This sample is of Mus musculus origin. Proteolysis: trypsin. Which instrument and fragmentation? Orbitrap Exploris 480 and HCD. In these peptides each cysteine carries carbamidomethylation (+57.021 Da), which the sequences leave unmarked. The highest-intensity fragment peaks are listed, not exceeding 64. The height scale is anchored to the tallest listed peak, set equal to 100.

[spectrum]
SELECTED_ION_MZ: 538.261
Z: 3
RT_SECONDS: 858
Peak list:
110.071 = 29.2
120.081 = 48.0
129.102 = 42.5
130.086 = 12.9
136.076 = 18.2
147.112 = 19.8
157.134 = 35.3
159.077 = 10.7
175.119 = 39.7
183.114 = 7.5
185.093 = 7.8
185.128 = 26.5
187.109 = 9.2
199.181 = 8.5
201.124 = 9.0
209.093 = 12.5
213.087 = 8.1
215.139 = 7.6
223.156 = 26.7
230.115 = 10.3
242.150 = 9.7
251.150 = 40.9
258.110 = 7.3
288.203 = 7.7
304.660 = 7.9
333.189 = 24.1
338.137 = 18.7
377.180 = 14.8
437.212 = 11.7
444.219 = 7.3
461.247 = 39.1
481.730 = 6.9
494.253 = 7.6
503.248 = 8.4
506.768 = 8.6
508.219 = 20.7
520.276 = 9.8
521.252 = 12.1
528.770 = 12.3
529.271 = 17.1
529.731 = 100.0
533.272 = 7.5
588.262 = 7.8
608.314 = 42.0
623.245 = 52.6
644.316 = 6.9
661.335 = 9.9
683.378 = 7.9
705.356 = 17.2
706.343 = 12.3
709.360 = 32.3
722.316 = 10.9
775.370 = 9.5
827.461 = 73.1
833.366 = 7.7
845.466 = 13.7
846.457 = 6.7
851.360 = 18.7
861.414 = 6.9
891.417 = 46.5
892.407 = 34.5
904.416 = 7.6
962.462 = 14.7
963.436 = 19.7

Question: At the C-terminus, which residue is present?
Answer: Residue: arginine (R).

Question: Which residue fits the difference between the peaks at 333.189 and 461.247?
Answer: Gap: 128.058 | Match: glutamine (Q) | Residue mass: 128.059

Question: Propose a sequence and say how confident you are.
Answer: KFQEQNETFQASR
Confidence in the match: very strong, 99%
Other contenders: n/a

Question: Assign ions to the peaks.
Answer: 120.081 F immonium; 175.119 y1; 304.660 y5(2+); 333.189 y3; 377.180 internal TFQ; 444.219 y4-NH3; 461.247 y4; 533.272 b4; 608.314 y5; 661.335 b5; 709.360 y6; 775.370 b6; 904.416 b7

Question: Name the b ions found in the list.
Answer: b4, b5, b6 and b7.

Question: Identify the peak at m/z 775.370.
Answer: The ion observed at m/z 775.370 is b6. It represents the first 6 residues (KFQEQN), charge 1+.